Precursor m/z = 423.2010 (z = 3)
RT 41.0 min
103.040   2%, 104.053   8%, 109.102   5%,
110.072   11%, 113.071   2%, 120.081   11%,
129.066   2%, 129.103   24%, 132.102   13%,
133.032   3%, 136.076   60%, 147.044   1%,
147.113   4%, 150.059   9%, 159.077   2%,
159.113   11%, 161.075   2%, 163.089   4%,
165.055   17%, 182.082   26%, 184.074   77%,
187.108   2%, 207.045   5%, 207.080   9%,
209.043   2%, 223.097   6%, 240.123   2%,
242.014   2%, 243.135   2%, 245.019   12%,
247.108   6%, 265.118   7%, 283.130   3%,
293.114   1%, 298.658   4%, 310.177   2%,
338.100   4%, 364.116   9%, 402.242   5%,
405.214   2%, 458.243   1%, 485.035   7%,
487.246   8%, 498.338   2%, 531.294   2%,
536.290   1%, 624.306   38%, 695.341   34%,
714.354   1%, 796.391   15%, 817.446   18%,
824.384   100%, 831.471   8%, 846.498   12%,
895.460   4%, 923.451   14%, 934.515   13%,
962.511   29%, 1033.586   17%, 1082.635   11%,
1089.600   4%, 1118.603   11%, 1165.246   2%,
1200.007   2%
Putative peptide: RAMQHAEVYY
ID confidence: confident, 99%
Modified residues: none
Theoretical neutral mass: 1266.5815 Da
Mass error: -0.3 ppm
Observed mass: 1266.581 Da
Peak annotations: 104.053 is immonium M, 110.072 is immonium H, 136.076 is immonium Y, 182.082 is y1, 487.246 is b4, 624.306 is b5, 695.341 is b6, 796.391 is a7, 824.384 is b7, 895.460 is a8, 923.451 is b8

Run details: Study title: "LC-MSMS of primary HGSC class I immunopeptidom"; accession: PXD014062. Material from Homo sapiens was analysed. Conditions of this sample: material: ovarian tumor tissue; clinical group: high-grade serous ovarian carcinoma; extract: MHC class I immunoprecipitated peptides (W6/32). Which protease was used? None; the peptides were measured undigested. Measurements were performed with Q Exactive HF as the instrument.